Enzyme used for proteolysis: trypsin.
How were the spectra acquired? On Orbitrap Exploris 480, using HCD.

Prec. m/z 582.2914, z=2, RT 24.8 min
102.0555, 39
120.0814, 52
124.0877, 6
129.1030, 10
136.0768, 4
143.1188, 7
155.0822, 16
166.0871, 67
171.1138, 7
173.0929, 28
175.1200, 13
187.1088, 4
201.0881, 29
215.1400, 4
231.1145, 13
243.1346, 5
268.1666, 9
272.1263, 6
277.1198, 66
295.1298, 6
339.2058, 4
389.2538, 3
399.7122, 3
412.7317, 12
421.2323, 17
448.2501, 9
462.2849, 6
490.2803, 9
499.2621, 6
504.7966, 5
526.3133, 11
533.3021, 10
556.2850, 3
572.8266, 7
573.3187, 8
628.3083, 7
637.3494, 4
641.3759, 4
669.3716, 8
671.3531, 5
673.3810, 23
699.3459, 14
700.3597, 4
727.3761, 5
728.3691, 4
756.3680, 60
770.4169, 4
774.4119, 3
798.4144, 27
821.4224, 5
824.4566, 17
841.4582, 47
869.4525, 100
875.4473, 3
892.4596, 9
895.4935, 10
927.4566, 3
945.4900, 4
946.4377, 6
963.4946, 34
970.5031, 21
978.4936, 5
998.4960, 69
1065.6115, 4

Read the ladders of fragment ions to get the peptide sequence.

Precursor neutral mass is 1162.568 Da (m/z 582.2914, charge state 2+).

Reading the y ions from the C-terminus, with water plus a proton (19.018) as the start:
y1 166.0871: +147.0693 = F
y2 295.1298: +129.0427 = E
y ion 821.4224: +526.2926 = a gap, left open
y ion 892.4596: +71.0372 = A
y ion 963.4946: +71.0350 = A
Interval from the last y ion to the full peptide (MH+): 200.08 = tentatively A + E, or C + P, order unknown

In the b series, reading runs from the N-terminus and begins at a proton (1.007):
b2 201.0881: +200.0808 = tentatively A + E, or C + P, order unknown
b3 272.1263: +71.0382 = A
b5 499.2621: +227.1358 = tentatively A + R, or L/I + N, or Q + V, order unknown
b6 628.3083: +129.0462 = E
b7 699.3459: +71.0376 = A
b8 756.3680: +57.0221 = G
b9 869.4525: +113.0845 = L/I
b10 998.4960: +129.0435 = E
Delta (MH+ - H2O - last b): 147.07 = F

From b 499.2621, y 821.4224 and the neutral mass: 156.10 = R

The steps fix [200.0808]AAREAGLEF, where a mass stands for residues that they leave open. L is written for L/I.

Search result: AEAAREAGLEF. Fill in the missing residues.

- AE: calculated 200.080, observed 200.0808
Its calculated mass is 1162.562 Da, and the precursor gives 1162.568.

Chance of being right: 0.99
Peak labels:
| m/z | ion |
|---|---|
| 869.4525 | b9 |
| 998.4960 | b10 |
| 166.0871 | y1 |
| 277.1198 | y2-H2O |
| 756.3680 | b8 |
| 120.0814 | immonium F |
| 841.4582 | a9 |
| 102.0555 | immonium E |
| 963.4946 | y9 |
| 201.0881 | b2 |
| 173.0929 | a2 |
| 970.5031 | a10 |
| 699.3459 | b7 |
| 892.4596 | y8 |
| 143.1188 | internal-GL-CO |
| 628.3083 | b6 |
| 171.1138 | internal-GL |
| 295.1298 | y2 |
| 499.2621 | b5 |
| 272.1263 | b3 |
| 243.1346 | internal-LE |
| 821.4224 | y7 |
| 671.3531 | a7 |
| 215.1400 | internal-LE-CO |
| 728.3691 | a8 |
| 945.4900 | y9-H2O |